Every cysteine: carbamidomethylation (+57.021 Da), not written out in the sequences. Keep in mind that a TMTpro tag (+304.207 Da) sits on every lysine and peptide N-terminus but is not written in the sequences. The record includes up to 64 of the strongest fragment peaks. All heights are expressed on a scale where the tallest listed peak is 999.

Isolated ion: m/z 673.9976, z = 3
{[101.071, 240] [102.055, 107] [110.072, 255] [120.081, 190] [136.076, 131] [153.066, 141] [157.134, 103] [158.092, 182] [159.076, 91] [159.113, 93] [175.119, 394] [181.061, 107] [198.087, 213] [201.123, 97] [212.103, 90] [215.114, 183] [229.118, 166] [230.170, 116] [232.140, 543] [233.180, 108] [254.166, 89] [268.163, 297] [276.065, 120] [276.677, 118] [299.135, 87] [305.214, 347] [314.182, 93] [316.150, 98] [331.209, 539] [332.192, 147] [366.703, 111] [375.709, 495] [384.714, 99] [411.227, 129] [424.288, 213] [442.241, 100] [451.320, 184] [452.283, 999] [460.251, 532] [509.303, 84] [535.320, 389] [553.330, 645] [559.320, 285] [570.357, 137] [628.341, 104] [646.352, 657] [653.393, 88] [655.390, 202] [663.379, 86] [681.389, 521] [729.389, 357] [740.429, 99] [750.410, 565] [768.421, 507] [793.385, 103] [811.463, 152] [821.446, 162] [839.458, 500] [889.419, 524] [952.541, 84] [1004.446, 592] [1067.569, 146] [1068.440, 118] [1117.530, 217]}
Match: FTQSALDCM(+15.99)SVEVGR
ID confidence: near certain
Other candidates: none
Modified residues: oxidation on M9
Calculated monoisotopic mass: 2018.9726 Da
Precursor error: -0.8 ppm
Explained intensity: 77%
Bond coverage: 14 of 14
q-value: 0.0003
Protein: Dynactin subunit 1 (DCTN1, Q14203)
Protein positions: 752-766
Species: Homo sapiens
Precursor neutral mass: 2018.971 Da
Peak labels:
{[101.071, 240] [imm. Q] [102.055, 107] [imm. E] [110.072, 255] [unknown] [120.081, 190] [imm. F] [136.076, 131] [unknown] [153.066, 141] [unknown] [157.134, 103] [unknown] [158.092, 182] [y_1-NH3] [159.076, 91] [SA internal] [159.113, 93] [unknown] [175.119, 394] [y_1] [181.061, 107] [unknown] [198.087, 213] [unknown] [201.123, 97] [LD-CO internal] [212.103, 90] [unknown] [215.114, 183] [y_2-NH3] [229.118, 166] [LD internal] [230.170, 116] [unknown] [232.140, 543] [y_2] [233.180, 108] [unknown] [254.166, 89] [unknown] [268.163, 297] [unknown] [276.065, 120] [DC internal] [276.677, 118] [unknown] [299.135, 87] [unknown] [305.214, 347] [cleaved tag] [314.182, 93] [y_3-NH3] [316.150, 98] [SVE internal] [331.209, 539] [y_3] [332.192, 147] [unknown] [366.703, 111] [unknown] [375.709, 495] [unknown] [384.714, 99] [unknown] [411.227, 129] [unknown] [424.288, 213] [a_1] [442.241, 100] [y_4-H2O] [451.320, 184] [unknown] [452.283, 999] [b_1] [460.251, 532] [y_4] [509.303, 84] [unknown] [535.320, 389] [b_2-H2O] [553.330, 645] [b_2] [559.320, 285] [y_5] [570.357, 137] [unknown] [628.341, 104] [y_6-H2O] [646.352, 657] [y_6] [653.393, 88] [a_3] [655.390, 202] [unknown] [663.379, 86] [b_3-H2O] [681.389, 521] [b_3] [729.389, 357] [y_7-CH4SO] [740.429, 99] [a_4] [750.410, 565] [b_4-H2O] [768.421, 507] [b_4] [793.385, 103] [y_7] [811.463, 152] [a_5] [821.446, 162] [b_5-H2O] [839.458, 500] [b_5] [889.419, 524] [y_8-CH4SO] [952.541, 84] [b_6] [1004.446, 592] [y_9-CH4SO] [1067.569, 146] [b_7] [1068.440, 118] [y_9] [1117.530, 217] [y_10-CH4SO]}

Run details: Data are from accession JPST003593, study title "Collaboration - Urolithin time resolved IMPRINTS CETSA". The sample was prepared from Homo sapiens. Conditions of this sample: strain: HEK293; material: cells; fraction: 8. Proteins were subjected to digestion with trypsin. Measured on Q Exactive (HCD).